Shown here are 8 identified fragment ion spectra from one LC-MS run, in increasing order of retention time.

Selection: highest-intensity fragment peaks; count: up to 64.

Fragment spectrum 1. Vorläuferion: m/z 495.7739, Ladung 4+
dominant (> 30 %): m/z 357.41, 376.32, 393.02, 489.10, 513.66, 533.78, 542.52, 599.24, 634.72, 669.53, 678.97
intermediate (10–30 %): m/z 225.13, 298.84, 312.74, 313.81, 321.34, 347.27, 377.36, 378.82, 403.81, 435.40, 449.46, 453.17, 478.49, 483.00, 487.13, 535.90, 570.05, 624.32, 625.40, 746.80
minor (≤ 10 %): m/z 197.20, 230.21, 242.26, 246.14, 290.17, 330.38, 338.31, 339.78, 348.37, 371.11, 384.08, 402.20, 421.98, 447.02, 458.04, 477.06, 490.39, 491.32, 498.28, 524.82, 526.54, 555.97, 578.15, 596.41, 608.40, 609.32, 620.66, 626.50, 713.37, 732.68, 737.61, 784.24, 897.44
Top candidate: (+229.16)-QEHC(+57.02)IQLESHLK(+229.16), 99%
Precursor mass error: +0.0 ppm
Bond coverage: 9 of 11
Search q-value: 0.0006
Neutral mass: 1979.066 Da
Peak annotations: 376.32 [y1]; 489.10 [y2]; 713.37 [y4]; 357.41 [y4++]; 478.49 [y6++]; 542.52 [y7++]; 599.24 [y8++]; 678.97 [y9++]; 453.17 [y9+++]; 487.13 [b2]; 624.32 [b3]; 312.74 [b3++]; 784.24 [b4]; 393.02 [b4++]; 897.44 [b5]; 449.46 [b5++]; 513.66 [b6++]; 570.05 [b7++]; 634.72 [b8++]; 746.80 [b10++]; 608.40 [y3-H2O]; 596.41 [a3]; 377.36 [y1 iso1]; 625.40 [b3 iso1]

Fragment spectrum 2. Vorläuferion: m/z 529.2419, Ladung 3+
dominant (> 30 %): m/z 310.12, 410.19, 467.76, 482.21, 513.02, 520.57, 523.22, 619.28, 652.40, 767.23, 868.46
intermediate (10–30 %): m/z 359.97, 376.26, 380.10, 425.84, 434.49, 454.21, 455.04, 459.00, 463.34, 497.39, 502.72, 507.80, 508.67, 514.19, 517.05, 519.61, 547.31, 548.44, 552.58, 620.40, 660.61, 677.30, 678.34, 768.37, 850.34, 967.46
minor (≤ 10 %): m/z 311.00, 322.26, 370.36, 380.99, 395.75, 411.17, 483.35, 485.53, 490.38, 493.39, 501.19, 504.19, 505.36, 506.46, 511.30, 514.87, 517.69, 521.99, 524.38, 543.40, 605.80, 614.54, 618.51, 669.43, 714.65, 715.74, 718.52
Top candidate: (+229.16)-C(+57.02)FDDTVHC(+57.02)FR, 99%
Precursor mass error: +1.4 ppm
Bond coverage: 6 of 9
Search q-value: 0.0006
Neutral mass: 1584.704 Da
Peak annotations: 322.26 [y2]; 482.21 [y3]; 619.28 [y4]; 310.12 [y4++]; 359.97 [y5++]; 410.19 [y6++]; 467.76 [y7++]; 652.40 [b3]; 767.23 [b4]; 868.46 [b5]; 967.46 [b6]; 850.34 [b5-H2O]; 425.84 [b5-H2O++]; 523.22 [precursor-H2O+++]; 483.35 [y3 iso1]; 620.40 [y4 iso1]; 768.37 [b4 iso1]

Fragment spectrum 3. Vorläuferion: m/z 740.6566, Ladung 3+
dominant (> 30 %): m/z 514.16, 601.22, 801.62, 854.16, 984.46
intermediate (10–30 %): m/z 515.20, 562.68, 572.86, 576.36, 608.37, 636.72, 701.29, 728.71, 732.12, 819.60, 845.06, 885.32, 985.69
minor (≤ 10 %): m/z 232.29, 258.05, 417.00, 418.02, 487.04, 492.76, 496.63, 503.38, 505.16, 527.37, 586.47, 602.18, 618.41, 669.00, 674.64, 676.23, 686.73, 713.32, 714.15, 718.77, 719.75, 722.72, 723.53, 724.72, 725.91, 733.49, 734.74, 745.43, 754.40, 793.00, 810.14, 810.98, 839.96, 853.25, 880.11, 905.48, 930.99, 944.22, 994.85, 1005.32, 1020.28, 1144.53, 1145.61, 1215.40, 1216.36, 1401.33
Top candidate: (+229.16)-SNC(+57.02)YMVC(+57.02)AGESMSPGQGR, 99%
Precursor mass error: +2.2 ppm
Bond coverage: 13 of 17
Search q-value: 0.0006
Neutral mass: 2218.948 Da
Peak annotations: 232.29 [y2]; 417.00 [y4]; 514.16 [y5]; 601.22 [y6]; 732.12 [y7]; 819.60 [y8]; 1005.32 [y10]; 503.38 [y10++]; 754.40 [b4]; 885.32 [b5]; 984.46 [b6]; 492.76 [b6++]; 1144.53 [b7]; 572.86 [b7++]; 1215.40 [b8]; 608.37 [b8++]; 636.72 [b9++]; 701.29 [b10++]; 810.14 [b12++]; 854.16 [b13++]; 930.99 [b15++]; 994.85 [b16++]; 801.62 [b12-H2O++]; 845.06 [b13-H2O++]; 734.74 [precursor-H2O+++]; 515.20 [y5 iso1]; 602.18 [y6 iso1]; 1145.61 [b7 iso1]; 1216.36 [b8 iso1]

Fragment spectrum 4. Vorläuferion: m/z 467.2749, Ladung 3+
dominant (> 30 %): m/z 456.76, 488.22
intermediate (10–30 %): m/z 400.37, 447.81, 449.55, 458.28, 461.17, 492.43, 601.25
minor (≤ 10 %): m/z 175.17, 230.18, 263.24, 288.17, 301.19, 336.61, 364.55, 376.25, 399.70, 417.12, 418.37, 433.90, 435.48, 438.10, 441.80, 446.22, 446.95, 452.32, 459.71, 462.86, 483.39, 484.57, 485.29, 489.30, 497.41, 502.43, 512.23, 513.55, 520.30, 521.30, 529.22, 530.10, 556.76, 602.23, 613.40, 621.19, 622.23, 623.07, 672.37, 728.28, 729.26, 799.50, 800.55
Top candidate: (+229.16)-ALAAGDAIAEIR, 99%
Precursor mass error: -0.4 ppm
Bond coverage: 7 of 11
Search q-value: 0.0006
Neutral mass: 1398.803 Da
Peak annotations: 288.17 [y2]; 417.12 [y3]; 488.22 [y4]; 601.25 [y5]; 672.37 [y6]; 458.28 [y9++]; 301.19 [b1]; 728.28 [b6]; 799.50 [b7]; 400.37 [b7++]; 456.76 [b8++]; 492.43 [b9++]; 556.76 [b10++]; 447.81 [b8-H2O++]; 449.55 [y9-H2O++ or y9-NH3++]; 613.40 [b5 or b11++]; 489.30 [y4 iso1]; 602.23 [y5 iso1]; 729.26 [b6 iso1]; 800.55 [b7 iso1]

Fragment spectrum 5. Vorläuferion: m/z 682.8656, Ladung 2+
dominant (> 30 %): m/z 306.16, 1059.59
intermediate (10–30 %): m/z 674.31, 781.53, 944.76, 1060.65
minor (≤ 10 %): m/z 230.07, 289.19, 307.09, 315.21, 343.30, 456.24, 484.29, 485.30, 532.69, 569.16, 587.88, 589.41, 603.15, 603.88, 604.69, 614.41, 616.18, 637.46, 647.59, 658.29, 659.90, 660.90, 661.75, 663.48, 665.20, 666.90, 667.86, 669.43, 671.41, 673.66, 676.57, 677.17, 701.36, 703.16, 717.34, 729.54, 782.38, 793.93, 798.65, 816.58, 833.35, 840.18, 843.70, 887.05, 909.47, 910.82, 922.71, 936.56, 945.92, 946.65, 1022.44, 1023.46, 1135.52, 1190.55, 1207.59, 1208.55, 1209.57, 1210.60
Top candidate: (+229.16)-ILC(+57.02)SIQDMR, 99%
Precursor mass error: +0.9 ppm
Bond coverage: 6 of 8
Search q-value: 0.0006
Neutral mass: 1363.717 Da
Peak annotations: 306.16 [y2]; 909.47 [y7]; 1022.44 [y8]; 343.30 [b1]; 456.24 [b2]; 816.58 [b5]; 944.76 [b6]; 1059.59 [b7]; 1190.55 [b8]; 289.19 [y2-NH3]; 798.65 [b5-H2O]; 315.21 [a1]; 945.92 [b6 iso1]; 1023.46 [y8 iso1]; 1060.65 [b7 iso1]

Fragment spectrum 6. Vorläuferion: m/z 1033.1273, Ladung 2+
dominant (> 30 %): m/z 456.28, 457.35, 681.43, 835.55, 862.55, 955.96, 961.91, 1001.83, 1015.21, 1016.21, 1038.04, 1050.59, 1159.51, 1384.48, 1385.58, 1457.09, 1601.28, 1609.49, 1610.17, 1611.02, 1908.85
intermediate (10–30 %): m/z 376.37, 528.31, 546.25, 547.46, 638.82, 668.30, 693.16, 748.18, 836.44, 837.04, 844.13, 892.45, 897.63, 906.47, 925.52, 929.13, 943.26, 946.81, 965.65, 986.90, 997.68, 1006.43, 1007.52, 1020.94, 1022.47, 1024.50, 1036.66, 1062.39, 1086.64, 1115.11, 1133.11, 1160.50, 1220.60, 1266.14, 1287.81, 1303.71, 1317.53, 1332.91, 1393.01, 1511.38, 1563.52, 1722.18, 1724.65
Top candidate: (+229.16)-ILPQPQGAPVSTTVAK(+229.16), 99%
Precursor mass error: +2.5 ppm
Bond coverage: 8 of 15
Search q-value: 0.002
Neutral mass: 2064.240 Da
Peak annotations: 376.37 [y1]; 546.25 [y3]; 835.55 [y6]; 1159.51 [y10]; 1287.81 [y11]; 1384.48 [y12]; 693.16 [y12++]; 1610.17 [y14]; 456.28 [b2]; 681.43 [b4]; 906.47 [b6]; 1317.53 [b11]; 528.31 [y3-H2O]; 748.18 [y5 or y13-H2O++]; 836.44 [y6 iso1]; 1160.50 [y10 iso1]; 1385.58 [y12 iso1]; 1611.02 [y14 iso1]

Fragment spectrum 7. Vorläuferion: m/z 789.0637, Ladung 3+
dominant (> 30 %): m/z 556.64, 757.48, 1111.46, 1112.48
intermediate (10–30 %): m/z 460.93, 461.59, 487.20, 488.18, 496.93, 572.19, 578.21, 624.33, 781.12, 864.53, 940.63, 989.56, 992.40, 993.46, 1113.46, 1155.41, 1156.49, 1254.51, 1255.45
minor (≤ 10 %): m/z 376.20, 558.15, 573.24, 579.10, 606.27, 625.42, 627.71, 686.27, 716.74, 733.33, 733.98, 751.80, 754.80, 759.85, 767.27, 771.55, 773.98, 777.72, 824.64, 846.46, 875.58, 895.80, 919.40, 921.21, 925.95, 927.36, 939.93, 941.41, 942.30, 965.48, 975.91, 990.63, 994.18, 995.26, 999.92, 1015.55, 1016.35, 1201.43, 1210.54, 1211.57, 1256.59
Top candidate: (+229.16)-GGFGGAGMGAYVPSGFVHPQSR, 90%
Precursor mass error: +2.4 ppm
Bond coverage: 7 of 21
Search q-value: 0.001
Neutral mass: 2364.169 Da
Peak annotations: 487.20 [y4]; 624.33 [y5]; 927.36 [y8]; 1111.46 [y10]; 556.64 [y10++]; 1210.54 [y11]; 733.33 [b7]; 992.40 [b10]; 1155.41 [b11]; 578.21 [b11++]; 1254.51 [b12]; 627.71 [b12++]; 939.93 [b18++]; 993.46 [b10 iso1]; 1211.57 [y11 iso1]; 1255.45 [b12 iso1]

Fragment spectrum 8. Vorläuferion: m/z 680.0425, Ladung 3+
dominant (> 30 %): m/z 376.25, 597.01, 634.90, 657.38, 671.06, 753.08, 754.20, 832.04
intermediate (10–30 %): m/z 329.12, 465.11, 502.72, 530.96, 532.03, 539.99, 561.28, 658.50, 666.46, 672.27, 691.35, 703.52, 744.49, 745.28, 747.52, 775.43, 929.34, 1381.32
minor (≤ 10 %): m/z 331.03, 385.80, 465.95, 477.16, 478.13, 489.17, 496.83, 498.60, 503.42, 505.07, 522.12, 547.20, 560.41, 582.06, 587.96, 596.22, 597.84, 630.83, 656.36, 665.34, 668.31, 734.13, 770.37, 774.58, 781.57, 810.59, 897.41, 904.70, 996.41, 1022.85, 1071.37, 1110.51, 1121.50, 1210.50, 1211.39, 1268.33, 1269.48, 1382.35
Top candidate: (+229.16)-FGLEGC(+57.02)EVM(+15.99)IPALK(+229.16), 99%
Precursor mass error: +0.6 ppm
Bond coverage: 7 of 13
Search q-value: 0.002
Neutral mass: 2037.106 Da
Peak annotations: 376.25 [y1]; 489.17 [y2]; 560.41 [y3]; 657.38 [y4]; 329.12 [y4++]; 770.37 [y5]; 385.80 [y5++]; 547.20 [b3]; 1121.50 [b8]; 561.28 [b8++]; 1268.33 [b9]; 634.90 [b9++]; 691.35 [b10++]; 775.43 [b12++]; 832.04 [b13++]; 502.72 [b7-H2O++]; 658.50 [y4 iso1]; 1269.48 [b9 iso1]

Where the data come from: Species listed for the study: Homo sapiens and Mus musculus. Sample conditions: material: hippocampus; tmt channels: Ubqln2 knockout and wild type littermates mixed; method: TMT10-plex SPS-MS3, Orbitrap Fusion; fraction: 2. Proteins were subjected to digestion with trypsin. Fragmented by CID. Fragment m/z values are accurate only to about 0.5.